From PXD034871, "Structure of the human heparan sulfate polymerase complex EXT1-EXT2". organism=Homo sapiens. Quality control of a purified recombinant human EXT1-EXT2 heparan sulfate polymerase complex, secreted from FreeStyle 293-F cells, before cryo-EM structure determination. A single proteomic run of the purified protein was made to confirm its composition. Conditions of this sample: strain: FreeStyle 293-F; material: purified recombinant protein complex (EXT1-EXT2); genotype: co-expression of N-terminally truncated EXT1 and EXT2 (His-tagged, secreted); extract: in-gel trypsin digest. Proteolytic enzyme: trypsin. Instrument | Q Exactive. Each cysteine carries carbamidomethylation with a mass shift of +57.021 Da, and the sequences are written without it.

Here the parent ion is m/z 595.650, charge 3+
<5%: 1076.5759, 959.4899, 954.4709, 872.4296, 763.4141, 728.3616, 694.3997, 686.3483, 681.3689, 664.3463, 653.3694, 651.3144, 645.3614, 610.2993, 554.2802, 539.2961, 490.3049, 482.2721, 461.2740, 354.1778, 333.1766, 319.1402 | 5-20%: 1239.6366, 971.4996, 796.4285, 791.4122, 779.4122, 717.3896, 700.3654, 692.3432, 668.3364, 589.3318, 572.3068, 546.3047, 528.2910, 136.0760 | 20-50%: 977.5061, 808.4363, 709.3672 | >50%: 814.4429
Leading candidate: NGFKVYVYPQQKGEK
Conf.: near certain, 99%
Modifications: none
Elemental formula: C83H125N21O23
Calculated mass: 1783.9257 Da
Bonds covered: 9 of 14
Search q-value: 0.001
Organism: Homo sapiens
Residues whose order the peaks leave open: N1-F3, K4-V5, G13-K15
What each peak is:
Imm-Y 136.0760
b3 319.1402
y3 333.1766
int PQQ 354.1778
y4 461.2740
int PQQK 482.2721
int KVYV 490.3049
b5-H2O 528.2910
int PQQKG 539.2961
b5 546.3047
y5-NH3 572.3068
y5 589.3318
int PQQKGE 668.3364
a6 681.3689
b6-NH3 692.3432
y6-NH3 700.3654
b6 709.3672
y6 717.3896
b7-NH3 791.4122
y7-H2O 796.4285
b7 808.4363
y7 814.4429
b8-NH3 954.4709
y8-H2O 959.4899
b8 971.4996
y8 977.5061
y9 1076.5759
y10 1239.6366